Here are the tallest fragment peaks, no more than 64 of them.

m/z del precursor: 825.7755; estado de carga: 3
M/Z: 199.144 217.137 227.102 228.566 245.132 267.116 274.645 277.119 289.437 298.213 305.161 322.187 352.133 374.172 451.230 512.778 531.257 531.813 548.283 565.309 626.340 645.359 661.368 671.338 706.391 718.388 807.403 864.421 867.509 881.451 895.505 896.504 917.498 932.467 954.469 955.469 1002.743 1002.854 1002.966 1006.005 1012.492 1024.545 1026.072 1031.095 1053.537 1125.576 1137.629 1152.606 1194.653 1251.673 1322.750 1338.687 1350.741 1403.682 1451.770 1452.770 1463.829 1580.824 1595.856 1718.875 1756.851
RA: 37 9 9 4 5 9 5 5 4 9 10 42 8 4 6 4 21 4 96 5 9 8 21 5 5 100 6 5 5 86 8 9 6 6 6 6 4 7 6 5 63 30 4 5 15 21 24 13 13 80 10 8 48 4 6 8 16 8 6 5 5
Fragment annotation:
322.187 y2 +FR
451.230 y3 +E
548.283 y4 +P
274.645 y4 2+
661.368 y5 +I
718.388 y6 +G
881.451 y7 +Y
1012.492 y8 +M
1125.576 y9 +L
1338.687 y12 +GGV
1451.770 y13 +L
1580.824 y14 +E
199.144 b2 +VV
298.213 b3 +V
645.359 b6 +FEA
895.505 b8 +LH
1024.545 b9 +E
512.778 b9 2+
1137.629 b10 +L
1194.653 b11 +G
1251.673 b12 +G
626.340 b12 2+
1350.741 b13 +V
1463.829 b14 +L
305.161 y2-NH3
531.257 y4-NH3
864.421 y7-NH3
867.509 a8
1322.750 a13
217.137 internal-LM-CO
227.102 internal-PE
245.132 internal-LM
277.119 internal-FE
352.133 internal-MYG
374.172 internal-PEF
896.504 b8 iso1
1452.770 y13 iso1
Peptide call: VVVFEALHELGGVLMYGIPEFR [high]
PTMs: none; Formula: C117H179N27O30S; Theoretical neutral mass: 2474.3032 Da; Mass error: +0.6 ppm; Share of listed intensity explained: 86%; Backbone bonds with an ion: 16 of 21; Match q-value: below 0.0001; Source protein: Glutamate synthase, small subunit (gltD-1, Q8KF59); Taxon: Chlorobaculum tepidum

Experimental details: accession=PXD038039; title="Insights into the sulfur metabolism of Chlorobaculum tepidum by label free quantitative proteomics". The sample was sourced from Chlorobaculum tepidum TLS. Sample conditions: material: whole cell lysate; time: 40 hours post incubation. Proteins were digested with trypsin. Acquired with HCD fragmentation.